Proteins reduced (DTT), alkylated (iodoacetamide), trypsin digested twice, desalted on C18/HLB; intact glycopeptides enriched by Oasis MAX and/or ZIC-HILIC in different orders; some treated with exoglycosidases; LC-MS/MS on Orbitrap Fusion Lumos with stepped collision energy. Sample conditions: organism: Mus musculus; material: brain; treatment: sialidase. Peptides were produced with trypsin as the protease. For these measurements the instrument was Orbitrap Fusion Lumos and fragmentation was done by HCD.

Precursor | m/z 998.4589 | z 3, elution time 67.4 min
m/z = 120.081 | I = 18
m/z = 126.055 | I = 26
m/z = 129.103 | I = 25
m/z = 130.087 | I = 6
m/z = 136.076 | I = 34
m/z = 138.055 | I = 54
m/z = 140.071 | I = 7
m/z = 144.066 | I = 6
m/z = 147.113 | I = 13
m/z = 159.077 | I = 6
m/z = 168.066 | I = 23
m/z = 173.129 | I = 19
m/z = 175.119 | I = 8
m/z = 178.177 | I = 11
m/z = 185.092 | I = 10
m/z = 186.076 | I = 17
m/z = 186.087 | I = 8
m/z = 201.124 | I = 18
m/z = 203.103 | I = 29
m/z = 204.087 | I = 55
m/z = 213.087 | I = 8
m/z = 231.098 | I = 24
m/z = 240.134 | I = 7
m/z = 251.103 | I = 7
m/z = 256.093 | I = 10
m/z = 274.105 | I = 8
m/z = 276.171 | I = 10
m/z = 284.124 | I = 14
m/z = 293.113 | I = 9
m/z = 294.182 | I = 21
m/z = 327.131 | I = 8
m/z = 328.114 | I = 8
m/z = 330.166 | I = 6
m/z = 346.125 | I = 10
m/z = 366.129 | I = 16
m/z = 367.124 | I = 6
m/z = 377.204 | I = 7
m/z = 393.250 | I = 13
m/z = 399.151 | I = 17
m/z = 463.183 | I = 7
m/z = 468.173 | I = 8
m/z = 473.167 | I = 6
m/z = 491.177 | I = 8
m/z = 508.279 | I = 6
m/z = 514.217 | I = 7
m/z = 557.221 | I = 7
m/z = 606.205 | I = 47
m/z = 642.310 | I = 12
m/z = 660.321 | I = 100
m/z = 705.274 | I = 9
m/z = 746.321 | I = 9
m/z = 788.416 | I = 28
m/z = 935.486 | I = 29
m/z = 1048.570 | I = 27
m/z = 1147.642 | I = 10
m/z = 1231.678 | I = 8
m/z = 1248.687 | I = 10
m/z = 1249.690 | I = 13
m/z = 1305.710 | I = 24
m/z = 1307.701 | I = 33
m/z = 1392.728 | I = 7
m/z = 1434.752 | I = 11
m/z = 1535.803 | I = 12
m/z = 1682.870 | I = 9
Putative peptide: TEDGTANAGSDYEFTEGTVIFKPGETQ(deam)K - 0.98
Modified residues: deamidation on Q27
Molecular formula: C129H193N31O51
Calculated monoisotopic mass: 2992.3462 Da
Bonds covered: 14 of 27
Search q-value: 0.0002
Stretches of unproven order: T1-E2, G4-E13, P23-E25, T26-Q27
Peaks accounted for: 660.32 [y6] | 136.08 [immonium Y] | 203.10 [a2] | 935.49 [y8] | 788.42 [y7] | 1048.57 [y9] | 129.10 [y1-H2O] | 231.10 [b2] | 1305.71 [y12] | 173.13 [int(TV-CO)] | 120.08 [immonium F] | 201.12 [int(TV)] | 366.13 [int(SDY)] | 284.12 [int(PGE)] | 1249.69 [y11+i] | 147.11 [y1] | 642.31 [y6-H2O] | 1535.80 [y14] | 1434.75 [y13] | 1147.64 [y10] | 276.17 [int(FK)] | 346.13 [b3] | 1248.69 [y11] | 256.09 [int(DGT-H2O)] | 1682.87 [y15] | 293.11 [int(YE)] | 213.09 [b2-H2O] | 328.11 [b3-H2O] | 274.11 [int(DGT)] | 186.09 [int(AN)] | 514.22 [int(PGETQ(deam))] | 377.20 [y3] | 557.22 [b6-H2O] | 130.09 [y1-NH3] | 159.08 [int(GT)]